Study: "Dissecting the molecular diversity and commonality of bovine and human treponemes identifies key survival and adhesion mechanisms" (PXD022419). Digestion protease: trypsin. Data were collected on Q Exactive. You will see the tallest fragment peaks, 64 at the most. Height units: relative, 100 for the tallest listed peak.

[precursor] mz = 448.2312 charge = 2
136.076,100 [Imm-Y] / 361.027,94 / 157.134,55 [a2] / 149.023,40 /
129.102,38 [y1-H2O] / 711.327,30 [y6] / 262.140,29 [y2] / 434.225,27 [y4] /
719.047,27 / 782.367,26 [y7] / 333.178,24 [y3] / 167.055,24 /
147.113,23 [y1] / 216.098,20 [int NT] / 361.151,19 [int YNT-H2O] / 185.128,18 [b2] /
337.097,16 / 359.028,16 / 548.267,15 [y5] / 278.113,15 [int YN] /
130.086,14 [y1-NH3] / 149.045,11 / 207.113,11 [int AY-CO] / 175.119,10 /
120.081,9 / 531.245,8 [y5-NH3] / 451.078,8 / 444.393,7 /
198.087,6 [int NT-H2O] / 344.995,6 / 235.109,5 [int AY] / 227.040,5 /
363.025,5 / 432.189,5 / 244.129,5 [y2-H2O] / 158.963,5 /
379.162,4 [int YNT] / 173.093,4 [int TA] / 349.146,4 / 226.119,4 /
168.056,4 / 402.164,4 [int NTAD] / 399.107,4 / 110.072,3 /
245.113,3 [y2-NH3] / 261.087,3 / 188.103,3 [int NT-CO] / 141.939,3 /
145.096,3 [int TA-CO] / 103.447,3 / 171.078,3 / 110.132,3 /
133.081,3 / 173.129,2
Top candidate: LAYNTADK
Match confidence: near certain
Formula: C39H62N10O14
Calculated monoisotopic mass: 894.4447 Da
Precursor error: +3.5 ppm
Matched intensity: 61%